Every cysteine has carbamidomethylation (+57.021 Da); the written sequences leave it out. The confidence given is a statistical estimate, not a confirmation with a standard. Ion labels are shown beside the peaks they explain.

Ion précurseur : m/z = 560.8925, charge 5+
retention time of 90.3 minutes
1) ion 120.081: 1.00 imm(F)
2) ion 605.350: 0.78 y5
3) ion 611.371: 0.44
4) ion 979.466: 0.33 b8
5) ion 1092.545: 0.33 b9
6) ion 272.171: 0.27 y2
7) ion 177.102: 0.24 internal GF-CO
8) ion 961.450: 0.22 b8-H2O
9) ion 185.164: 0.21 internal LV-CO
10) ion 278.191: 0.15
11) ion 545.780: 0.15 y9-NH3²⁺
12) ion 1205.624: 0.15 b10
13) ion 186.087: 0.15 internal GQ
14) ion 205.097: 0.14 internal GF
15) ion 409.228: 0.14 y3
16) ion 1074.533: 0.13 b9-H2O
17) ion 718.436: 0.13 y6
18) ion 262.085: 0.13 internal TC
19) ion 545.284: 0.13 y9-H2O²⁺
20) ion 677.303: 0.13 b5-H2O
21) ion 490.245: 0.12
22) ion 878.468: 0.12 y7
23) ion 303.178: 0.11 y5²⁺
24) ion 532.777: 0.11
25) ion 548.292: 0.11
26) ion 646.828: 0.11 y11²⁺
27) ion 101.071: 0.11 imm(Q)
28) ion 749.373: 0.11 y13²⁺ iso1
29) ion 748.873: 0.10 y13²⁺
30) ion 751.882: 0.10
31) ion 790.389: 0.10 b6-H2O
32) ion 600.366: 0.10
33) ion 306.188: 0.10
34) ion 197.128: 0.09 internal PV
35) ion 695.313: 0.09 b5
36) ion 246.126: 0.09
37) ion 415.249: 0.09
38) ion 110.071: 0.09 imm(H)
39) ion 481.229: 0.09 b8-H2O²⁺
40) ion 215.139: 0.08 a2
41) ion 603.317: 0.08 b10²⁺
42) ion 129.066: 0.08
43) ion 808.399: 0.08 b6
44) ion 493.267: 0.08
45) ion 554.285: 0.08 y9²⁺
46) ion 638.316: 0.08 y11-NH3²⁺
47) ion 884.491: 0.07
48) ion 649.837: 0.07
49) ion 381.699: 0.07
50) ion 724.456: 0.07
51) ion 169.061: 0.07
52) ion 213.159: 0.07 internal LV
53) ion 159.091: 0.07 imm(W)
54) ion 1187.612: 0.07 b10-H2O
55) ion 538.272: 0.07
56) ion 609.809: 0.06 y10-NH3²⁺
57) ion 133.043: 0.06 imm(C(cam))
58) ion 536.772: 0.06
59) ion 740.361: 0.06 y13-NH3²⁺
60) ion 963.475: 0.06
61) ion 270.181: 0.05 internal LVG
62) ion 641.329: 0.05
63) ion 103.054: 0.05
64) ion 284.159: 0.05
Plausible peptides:
#1 ELWHEINGLLVGFGQQTCLPVHPR | very high, 99%
PTMs: only the fixed ones
Formula: C127H194N36O34S
Theoretical neutral mass: 2799.4279 Da
Cleavages seen: 13 of 23
Organism: Homo sapiens
Observed mass: 2799.426 Da

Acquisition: Biological source: Homo sapiens. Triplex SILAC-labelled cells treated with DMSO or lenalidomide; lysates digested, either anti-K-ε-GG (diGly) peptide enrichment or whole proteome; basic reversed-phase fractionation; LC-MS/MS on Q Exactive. Conditions of this sample: extract: whole proteome; method: triplex SILAC (light/medium/heavy), basic reversed-phase fractionation, Q Exactive; silac mix: light lenalidomide 1 uM, medium lenalidomide 10 uM, heavy DMSO; fraction: 10. The proteins had been digested by trypsin. Ions fragmented via HCD.